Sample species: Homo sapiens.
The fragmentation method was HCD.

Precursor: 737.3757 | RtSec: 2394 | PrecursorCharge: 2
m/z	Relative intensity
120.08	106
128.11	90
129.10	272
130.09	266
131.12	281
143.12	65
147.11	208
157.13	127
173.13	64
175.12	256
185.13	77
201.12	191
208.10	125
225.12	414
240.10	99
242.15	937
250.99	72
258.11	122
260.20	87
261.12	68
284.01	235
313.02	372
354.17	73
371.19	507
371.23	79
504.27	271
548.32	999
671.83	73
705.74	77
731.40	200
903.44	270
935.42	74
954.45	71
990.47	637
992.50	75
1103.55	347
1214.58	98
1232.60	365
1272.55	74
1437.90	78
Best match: IQELSGDNIDQ[+0.9840]IK
Confidence in the match: 95%
Elemental formula: C62H104N16O25
Theoretical neutral mass: 1472.7359 Da
Error: +0.7 ppm
Intensity explained: 63%
Protein match: Uroporphyrinogen-III synthase (Mgu, P10746)
Stretches of unproven order: I1-Q2, G6-D7, N8-I9, D10-Q11
Peak annotations: 129.10: y1-18, 130.09: y1-17, 147.11: y1, 173.13: int(LS-28), 201.12: int(LS), 225.12: b2-17, 240.10: int(QE-18), 242.15: b2, 258.11: int(QE), 260.20: y2, 354.17: b3-17, 371.19: b3, 371.23: y3-18, 504.27: y4, 671.83: y12-18(2+), 731.40: y6, 903.44: y8, 990.47: y9, 1103.55: y10, 1214.58: b11, 1232.60: y11